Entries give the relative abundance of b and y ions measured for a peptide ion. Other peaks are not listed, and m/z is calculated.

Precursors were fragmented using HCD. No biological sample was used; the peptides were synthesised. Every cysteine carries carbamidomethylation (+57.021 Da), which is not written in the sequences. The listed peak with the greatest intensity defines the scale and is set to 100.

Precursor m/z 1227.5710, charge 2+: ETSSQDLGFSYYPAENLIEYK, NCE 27
1921.92 : 3 "y16"
1806.89 : 5 "y15"
1693.81 : 31 "y14"
1636.79 : 11 "y13"
1489.72 : 37 "y12"
1402.69 : 20 "y11"
1378.58 : 4 "b12"
1239.63 : 38 "y10"
1215.52 : 4 "b11"
1076.56 : 100 "y9"
1052.45 : 4 "b10"
1025.49 : 2 "y17++"
979.51 : 4 "y8"
965.42 : 10 "b9"
908.47 : 6 "y7"
818.35 : 8 "b8"
779.43 : 11 "y6"
761.33 : 11 "b7"
665.39 : 5 "y5"
648.25 : 11 "b6"
552.30 : 13 "y4"
533.22 : 3 "b5"
439.22 : 17 "y3"
405.16 : 2 "b4"
318.13 : 1 "b3"
310.18 : 14 "y2"
231.10 : 2 "b2"
147.11 : 4 "y1"

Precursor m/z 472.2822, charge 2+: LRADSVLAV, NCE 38
830.47 : 5 "y8"
826.48 : 13 "b8"
755.44 : 58 "b7"
642.36 : 100 "b6"
603.33 : 5 "y6"
543.29 : 53 "b5"
456.26 : 29 "b4"
341.23 : 2 "b3"
270.19 : 5 "b2"
189.12 : 37 "y2"
118.09 : 45 "y1"

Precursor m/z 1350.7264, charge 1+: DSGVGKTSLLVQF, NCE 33
1235.70 : 5 "y12"
1185.65 : 17 "b12"
1057.59 : 62 "b11"
992.58 : 19 "y9"
958.52 : 62 "b10"
935.56 : 7 "y8"
845.44 : 72 "b9"
732.35 : 45 "b8"
645.32 : 100 "b7"
619.38 : 4 "y5"
544.27 : 48 "b6"
416.18 : 36 "b5"
393.21 : 6 "y3"
359.16 : 47 "b4"
294.14 : 9 "y2"
260.09 : 26 "b3"